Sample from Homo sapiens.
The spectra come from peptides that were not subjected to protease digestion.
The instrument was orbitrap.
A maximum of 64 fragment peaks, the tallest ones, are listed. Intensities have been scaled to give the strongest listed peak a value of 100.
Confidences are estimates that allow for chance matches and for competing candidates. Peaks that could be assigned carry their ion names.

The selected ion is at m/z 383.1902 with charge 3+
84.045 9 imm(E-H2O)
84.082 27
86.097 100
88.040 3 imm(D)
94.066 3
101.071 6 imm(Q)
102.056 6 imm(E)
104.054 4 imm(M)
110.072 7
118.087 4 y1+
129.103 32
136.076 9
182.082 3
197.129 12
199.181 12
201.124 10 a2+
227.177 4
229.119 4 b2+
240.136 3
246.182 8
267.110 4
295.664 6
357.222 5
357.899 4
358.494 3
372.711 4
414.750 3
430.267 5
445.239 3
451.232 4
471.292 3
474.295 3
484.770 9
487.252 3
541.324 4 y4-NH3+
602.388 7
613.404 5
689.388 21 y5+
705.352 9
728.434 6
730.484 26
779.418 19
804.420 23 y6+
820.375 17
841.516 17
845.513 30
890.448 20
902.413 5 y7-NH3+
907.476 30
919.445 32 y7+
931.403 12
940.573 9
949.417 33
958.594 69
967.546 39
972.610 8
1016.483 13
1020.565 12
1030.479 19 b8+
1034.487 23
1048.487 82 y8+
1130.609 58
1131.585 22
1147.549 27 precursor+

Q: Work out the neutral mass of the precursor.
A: It is 1146.549 Da, since (m/z − 1.00728) × 3 gives that value.

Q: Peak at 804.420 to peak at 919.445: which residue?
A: Taking the difference yields 115.025, in agreement with aspartate (D), residue mass 115.027.

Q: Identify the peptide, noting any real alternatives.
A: VEDDMQRRV
P(correct): 99%